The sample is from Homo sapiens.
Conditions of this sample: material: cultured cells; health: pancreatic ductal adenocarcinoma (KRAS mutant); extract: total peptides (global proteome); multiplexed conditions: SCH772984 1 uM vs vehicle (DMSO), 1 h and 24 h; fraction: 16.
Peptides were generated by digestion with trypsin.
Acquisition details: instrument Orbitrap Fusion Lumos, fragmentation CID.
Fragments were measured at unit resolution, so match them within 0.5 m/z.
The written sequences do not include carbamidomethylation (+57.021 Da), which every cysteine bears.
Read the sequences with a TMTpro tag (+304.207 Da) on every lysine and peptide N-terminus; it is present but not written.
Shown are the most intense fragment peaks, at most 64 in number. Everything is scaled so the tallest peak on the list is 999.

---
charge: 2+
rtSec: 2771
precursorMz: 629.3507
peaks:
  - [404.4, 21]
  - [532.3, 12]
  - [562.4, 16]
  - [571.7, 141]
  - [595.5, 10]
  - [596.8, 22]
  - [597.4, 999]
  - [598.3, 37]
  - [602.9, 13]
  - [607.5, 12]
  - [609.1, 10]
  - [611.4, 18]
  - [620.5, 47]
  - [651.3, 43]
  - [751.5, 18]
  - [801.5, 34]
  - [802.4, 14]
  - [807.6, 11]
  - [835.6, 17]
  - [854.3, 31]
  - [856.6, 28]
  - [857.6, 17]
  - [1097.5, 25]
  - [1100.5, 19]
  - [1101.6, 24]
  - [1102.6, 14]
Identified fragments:
  854.3 y7
  404.4 b1
  651.3 a3
  620.5 precursor-H2O^2
Shortlist: {"VQFGVM[Oxidation]TR": 0.90}
PTMs: oxidation on M6; Precursor error: -0.3 ppm; Cleavages seen: 1 of 7; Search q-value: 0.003; Protein: Hepatocyte growth factor-regulated tyrosine kinase substrate (HGS, O14964); Location: 171-178; Residues the ladder does not order: Q2-R8